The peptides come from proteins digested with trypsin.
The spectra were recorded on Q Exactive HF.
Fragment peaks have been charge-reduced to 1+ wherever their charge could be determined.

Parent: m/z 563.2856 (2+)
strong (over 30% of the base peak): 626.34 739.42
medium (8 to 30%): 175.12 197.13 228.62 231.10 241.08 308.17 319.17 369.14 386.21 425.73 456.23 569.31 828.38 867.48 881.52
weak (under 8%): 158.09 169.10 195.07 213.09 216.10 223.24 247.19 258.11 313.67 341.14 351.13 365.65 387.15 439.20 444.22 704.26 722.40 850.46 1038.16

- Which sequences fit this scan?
  EEQIGLHGSR
Confidence: 0.99

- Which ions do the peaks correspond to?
  158.09,y1-NH3
175.12,y1
231.10,a2
241.08,b2-H2O
258.11,internal EQ
308.17,internal GLH
313.67,y6++
319.17,y3
369.14,b3-H2O
387.15,b3
425.73,y8-NH3++
439.20,y4-NH3
456.23,y4
569.31,y5
626.34,y6
739.42,y7
850.46,y8-NH3
867.48,y8

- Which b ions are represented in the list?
  b3.

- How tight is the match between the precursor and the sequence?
  m/z (calc) = 563.2860; error = -0.7 ppm.

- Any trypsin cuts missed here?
  No.